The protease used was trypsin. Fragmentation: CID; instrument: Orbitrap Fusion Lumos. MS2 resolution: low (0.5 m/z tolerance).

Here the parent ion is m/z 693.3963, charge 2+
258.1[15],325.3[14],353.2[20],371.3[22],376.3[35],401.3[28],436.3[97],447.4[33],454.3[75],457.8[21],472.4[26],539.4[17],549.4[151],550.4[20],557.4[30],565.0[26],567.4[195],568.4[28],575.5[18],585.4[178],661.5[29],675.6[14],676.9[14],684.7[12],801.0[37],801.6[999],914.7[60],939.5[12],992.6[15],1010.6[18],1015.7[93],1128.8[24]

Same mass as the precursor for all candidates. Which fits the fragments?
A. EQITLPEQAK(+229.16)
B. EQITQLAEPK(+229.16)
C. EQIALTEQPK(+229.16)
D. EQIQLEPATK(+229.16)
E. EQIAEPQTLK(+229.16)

A - EQITLPEQAK(+229.16). Match counts for b and y ions: 16 for A, 10 for B, 8 for C, 7 for D and 8 for E.

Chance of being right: 99%
Marked peaks: b3-H2O = 353.2, b3 = 371.3, y1 = 376.3, y5^2 = 401.3, y2 = 447.4, b4-H2O = 454.3, y6^2 = 457.8, b4 = 472.4, y8^2 = 565.0, b5-H2O = 567.4, y3 = 575.5, b5 = 585.4, y5 = 801.6, y6 = 914.7, b8 = 939.5, b9-H2O = 992.6, b9 = 1010.6, y7 = 1015.7, y8 = 1128.8